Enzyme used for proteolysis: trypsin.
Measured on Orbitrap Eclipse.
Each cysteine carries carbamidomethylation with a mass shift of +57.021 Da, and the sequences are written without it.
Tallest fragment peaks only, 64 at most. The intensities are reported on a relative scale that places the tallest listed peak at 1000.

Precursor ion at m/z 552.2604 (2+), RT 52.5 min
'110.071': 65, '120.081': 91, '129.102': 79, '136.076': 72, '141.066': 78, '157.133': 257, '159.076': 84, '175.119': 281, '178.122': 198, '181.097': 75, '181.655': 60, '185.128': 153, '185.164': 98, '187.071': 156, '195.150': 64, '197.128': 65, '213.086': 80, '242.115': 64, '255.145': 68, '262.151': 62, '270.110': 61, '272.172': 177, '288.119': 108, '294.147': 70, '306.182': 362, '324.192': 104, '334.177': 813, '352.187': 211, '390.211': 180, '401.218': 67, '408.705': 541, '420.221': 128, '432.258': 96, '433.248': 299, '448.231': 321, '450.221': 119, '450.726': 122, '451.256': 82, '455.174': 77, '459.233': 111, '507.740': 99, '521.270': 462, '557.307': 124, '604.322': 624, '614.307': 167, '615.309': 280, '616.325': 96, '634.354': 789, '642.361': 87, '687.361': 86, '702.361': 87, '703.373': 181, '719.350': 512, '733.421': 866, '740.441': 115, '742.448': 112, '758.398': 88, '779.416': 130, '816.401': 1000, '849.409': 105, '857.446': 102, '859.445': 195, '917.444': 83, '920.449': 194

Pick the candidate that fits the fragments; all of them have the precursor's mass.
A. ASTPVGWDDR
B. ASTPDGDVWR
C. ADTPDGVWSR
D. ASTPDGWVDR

Candidate C, ADTPDGVWSR. b and y ions matched to peaks: 2 for A, 2 for B, 11 for C and 2 for D.

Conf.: near certain, 99%
Peak annotations: 159.076 a2, 175.119 y1, 187.071 b2, 262.151 y2, 270.110 b3-H2O, 288.119 b3, 294.147 y5-NH3 2+, 408.705 y7 2+, 448.231 y3, 450.221 y8-H2O 2+, 450.726 y8-H2O 2+ isotope, 459.233 y8 2+, 507.740 y9-H2O 2+, 604.322 y5, 719.350 y6, 816.401 y7, 917.444 y8
Apparently also in the isolation window: ALAEYGVEPR, charge 2, m/z 552.79; its peaks: 185.128 b2, 272.172 y2, 401.218 y3, 557.307 y5, 849.409 y7, 920.449 y8